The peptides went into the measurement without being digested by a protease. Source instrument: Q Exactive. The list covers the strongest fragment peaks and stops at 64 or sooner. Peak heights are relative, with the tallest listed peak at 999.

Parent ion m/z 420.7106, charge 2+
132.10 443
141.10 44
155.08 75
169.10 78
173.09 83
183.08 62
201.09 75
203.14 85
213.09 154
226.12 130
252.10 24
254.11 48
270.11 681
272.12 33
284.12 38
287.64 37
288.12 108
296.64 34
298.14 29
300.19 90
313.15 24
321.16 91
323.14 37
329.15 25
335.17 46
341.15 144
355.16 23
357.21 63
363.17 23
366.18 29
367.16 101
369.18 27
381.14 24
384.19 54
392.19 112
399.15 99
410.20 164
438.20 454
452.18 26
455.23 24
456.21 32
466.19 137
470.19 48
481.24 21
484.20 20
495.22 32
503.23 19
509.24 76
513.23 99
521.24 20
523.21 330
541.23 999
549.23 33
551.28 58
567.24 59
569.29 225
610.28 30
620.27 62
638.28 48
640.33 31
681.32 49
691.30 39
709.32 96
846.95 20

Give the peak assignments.
132.10 is y1, 203.14 is y2, 300.19 is y3, 357.21 is y4, 569.29 is y6, 640.33 is y7, 201.09 is b2, 272.12 is b3, 369.18 is b4, 484.20 is b5, 541.23 is b6, 638.28 is b7, 709.32 is b8, 551.28 is y6-H2O, 183.08 is b2-H2O, 254.11 is b3-H2O, 466.19 is b5-H2O, 523.21 is b6-H2O, 620.27 is b7-H2O, 691.30 is b8-H2O, 173.09 is a2, 456.21 is a5, 513.23 is a6, 610.28 is a7, 681.32 is a8, 141.10 is int. AP-CO, 155.08 is int. GP, 169.10 is int. AP, 213.09 is int. PD, 226.12 is int. GPA, 270.11 is int. PDG, 284.12 is int. APD, 341.15 is int. APDG, 355.16 is int. AAPD, 367.16 is int. PDGP, 438.20 is int. PDGPA

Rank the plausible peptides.
EAAPDGPAL 99%

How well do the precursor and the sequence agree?
Error in ppm: +4.9 (calculated m/z 420.7085).

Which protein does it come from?
ATP-dependent RNA helicase DDX51 (DDX51, Q8N8A6), residues 142 to 150.

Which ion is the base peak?
At m/z 541.23 the ion is b6, which denotes the first 6 residues (EAAPDG), charge 1+.